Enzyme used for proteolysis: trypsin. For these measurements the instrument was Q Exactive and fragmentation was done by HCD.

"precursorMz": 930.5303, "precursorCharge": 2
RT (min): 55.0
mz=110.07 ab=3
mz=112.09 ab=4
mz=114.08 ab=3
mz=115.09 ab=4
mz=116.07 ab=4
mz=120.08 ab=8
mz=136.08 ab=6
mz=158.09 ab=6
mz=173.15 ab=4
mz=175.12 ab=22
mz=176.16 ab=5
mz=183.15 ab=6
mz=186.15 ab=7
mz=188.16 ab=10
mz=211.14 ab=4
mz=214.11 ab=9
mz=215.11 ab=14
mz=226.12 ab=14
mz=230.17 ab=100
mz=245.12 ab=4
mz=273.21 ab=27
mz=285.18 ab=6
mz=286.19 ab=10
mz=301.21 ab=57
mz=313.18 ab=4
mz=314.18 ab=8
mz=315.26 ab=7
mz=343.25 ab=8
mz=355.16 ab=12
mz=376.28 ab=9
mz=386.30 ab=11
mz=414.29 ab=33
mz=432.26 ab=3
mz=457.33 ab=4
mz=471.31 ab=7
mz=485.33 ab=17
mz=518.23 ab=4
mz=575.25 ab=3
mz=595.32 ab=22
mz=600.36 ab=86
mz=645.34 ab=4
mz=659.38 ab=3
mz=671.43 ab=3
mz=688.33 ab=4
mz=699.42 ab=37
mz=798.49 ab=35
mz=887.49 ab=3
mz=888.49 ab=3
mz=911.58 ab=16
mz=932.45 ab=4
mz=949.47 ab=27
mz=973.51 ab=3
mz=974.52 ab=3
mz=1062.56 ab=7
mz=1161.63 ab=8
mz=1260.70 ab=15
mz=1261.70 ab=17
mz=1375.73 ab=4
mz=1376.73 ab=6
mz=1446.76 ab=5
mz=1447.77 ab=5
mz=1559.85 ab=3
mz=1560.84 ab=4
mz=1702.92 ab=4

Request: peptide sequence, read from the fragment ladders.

A neutral mass of 1859.046 Da follows from the precursor at m/z 930.5303 with charge 2+.

y series, C-terminal end first, starting from the mass of water plus a proton (19.018):
y1 175.12: +156.10 = R
y ion 432.26: +257.14 = possibly R + T
y ion 595.32: +163.06 = Y
y ion 949.47: +354.15 = residues left unassigned
y ion 1062.56: +113.09 = L/I
y ion 1161.63: +99.07 = V
y ion 1260.70: +99.07 = V
y ion 1375.73: +115.03 = D
y ion 1446.76: +71.03 = A
y ion 1559.85: +113.09 = L/I
Remainder from the last y ion to MH+: 300.20 = A with the terminal +229.16

b-ion series, N-terminus onward, starting at 1.007 (a proton):
b1 301.21: +300.20 = A with the terminal +229.16
b2 414.29: +113.08 = L/I
b3 485.33: +71.04 = A
b4 600.36: +115.03 = D
b5 699.42: +99.06 = V
b6 798.49: +99.07 = V
b7 911.58: +113.09 = L/I

From these steps alone: [+229.1629]-ALADVVL{354.15}Y{257.14}R. I and L are not distinguished.

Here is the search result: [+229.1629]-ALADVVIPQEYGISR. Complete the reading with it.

PQE accounts for the 354.15 gap (calc. 354.154).
GIS accounts for the 257.14 gap (calc. 257.138).
Its calculated mass is 1859.036 Da, and the precursor gives 1859.046.

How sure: very strong, 99%
Peak annotations:
112.09	imm(R-NH3)
136.08	imm(Y)
158.09	y1-NH3+
175.12	y1+
183.15	int(IP-CO)
211.14	int(IP)
226.12	int(PQ)
230.17	tag ion
245.12	y2-NH3+
273.21	a1+
301.21	b1+
355.16	int(PQE)
386.30	a2+
414.29	b2+
432.26	y4+
457.33	a3+
485.33	b3+
518.23	int(PQEY)
575.25	int(PQEYG)
595.32	y5+
600.36	b4+
671.43	a5+
688.33	int(PQEYGI)
699.42	b5+
798.49	b6+
911.58	b7+
932.45	y8-NH3+
949.47	y8+
1062.56	y9+
1161.63	y10+
1260.70	y11+
1261.70	y11+ iso1
1375.73	y12+
1446.76	y13+
1447.77	y13+ iso1
1559.85	y14+
1560.84	y14+ iso1